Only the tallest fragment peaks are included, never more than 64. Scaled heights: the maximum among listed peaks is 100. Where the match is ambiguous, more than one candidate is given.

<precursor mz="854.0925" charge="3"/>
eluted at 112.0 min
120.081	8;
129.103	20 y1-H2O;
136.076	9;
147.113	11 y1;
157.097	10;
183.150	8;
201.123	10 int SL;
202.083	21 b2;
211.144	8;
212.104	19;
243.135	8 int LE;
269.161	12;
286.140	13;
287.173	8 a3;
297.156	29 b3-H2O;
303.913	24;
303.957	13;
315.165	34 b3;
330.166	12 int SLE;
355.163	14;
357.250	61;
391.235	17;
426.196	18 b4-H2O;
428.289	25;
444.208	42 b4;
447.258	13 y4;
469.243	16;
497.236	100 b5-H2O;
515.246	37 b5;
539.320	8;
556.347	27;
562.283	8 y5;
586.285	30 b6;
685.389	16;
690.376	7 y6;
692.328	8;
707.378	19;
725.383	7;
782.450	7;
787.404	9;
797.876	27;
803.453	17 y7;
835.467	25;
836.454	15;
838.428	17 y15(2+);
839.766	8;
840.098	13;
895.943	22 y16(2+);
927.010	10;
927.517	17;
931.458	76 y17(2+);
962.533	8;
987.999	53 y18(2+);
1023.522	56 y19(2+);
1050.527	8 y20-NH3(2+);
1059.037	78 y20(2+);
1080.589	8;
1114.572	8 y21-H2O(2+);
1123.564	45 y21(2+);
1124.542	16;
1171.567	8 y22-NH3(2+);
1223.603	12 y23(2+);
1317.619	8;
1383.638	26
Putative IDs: {"(carb)-ASLEAAIADAEQRGEMAIKDAQTK": "75%"}

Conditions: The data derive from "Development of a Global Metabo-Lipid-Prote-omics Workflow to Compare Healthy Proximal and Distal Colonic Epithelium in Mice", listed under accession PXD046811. Origin (species): Mus musculus. MTBE/MeOH/NH4Cl extraction; protein pellet lysed in urea, reduced, alkylated, trypsin digested, C18 desalted; nanoLC Q Exactive HF-X, DDA, positive mode. Sample conditions: genotype: wild type; health: healthy. Proteolysis was carried out with trypsin. How were the spectra acquired? On Q Exactive HF-X, using HCD.